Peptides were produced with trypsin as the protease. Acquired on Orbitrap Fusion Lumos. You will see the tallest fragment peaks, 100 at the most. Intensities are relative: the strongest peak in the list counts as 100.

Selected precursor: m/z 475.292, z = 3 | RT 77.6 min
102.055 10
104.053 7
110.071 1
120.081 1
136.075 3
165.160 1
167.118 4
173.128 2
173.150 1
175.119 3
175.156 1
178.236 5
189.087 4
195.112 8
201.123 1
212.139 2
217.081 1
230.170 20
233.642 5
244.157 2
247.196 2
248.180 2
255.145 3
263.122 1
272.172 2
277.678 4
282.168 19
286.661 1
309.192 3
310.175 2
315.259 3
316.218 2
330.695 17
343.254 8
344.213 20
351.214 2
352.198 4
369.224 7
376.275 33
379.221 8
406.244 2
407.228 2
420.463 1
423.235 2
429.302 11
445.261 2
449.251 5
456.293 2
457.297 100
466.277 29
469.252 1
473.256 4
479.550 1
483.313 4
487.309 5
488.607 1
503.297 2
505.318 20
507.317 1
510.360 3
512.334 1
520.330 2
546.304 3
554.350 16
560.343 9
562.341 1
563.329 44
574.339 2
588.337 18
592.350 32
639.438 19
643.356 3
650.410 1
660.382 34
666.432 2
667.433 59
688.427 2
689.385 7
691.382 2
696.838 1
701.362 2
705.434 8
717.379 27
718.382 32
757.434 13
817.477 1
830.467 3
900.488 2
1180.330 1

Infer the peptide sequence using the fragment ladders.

The uncharged mass of the precursor at m/z 475.292 (3+) is 1422.854 Da.

y-ion series, C-terminus onward, starting at 19.018 (water plus a proton):
y1 175.119: +156.101 = R
y2 272.172: +97.053 = P
y3 369.224: +97.052 = P
y4 466.277: +97.053 = P
y5 563.329: +97.052 = P
y6 660.382: +97.053 = P
y7 757.434: +97.052 = P
From the final y ion to the whole peptide (MH+): 666.43 = residues not identified by this step

b ions, from the N-terminus, starting at a proton (1.007):
b1 344.213: +343.206 = N with the terminal +229.16
b2 457.297: +113.084 = L/I
b3 554.350: +97.053 = P
b4 667.433: +113.083 = L/I

Assigned peptide (+229.16)-NLPLPPPPPPR, theoretical mass 1422.855 Da. These steps cannot tell L from I.

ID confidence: 99%
Marked peaks: 167.118 (PP-CO internal); 175.119 (y1); 195.112 (PP internal); 230.170 (whole tag); 233.642 (y4++); 255.145 (y2-NH3); 272.172 (y2); 282.168 (y5++); 316.218 (a1); 330.695 (y6++); 344.213 (b1); 351.214 (y3-H2O); 352.198 (y3-NH3); 369.224 (y3); 379.221 (y7++); 429.302 (a2); 449.251 (y4-NH3); 457.297 (b2); 466.277 (y4); 546.304 (y5-NH3); 554.350 (b3); 563.329 (y5); 639.438 (a4); 643.356 (y6-NH3); 650.410 (b4-NH3); 660.382 (y6); 667.433 (b4); 757.434 (y7)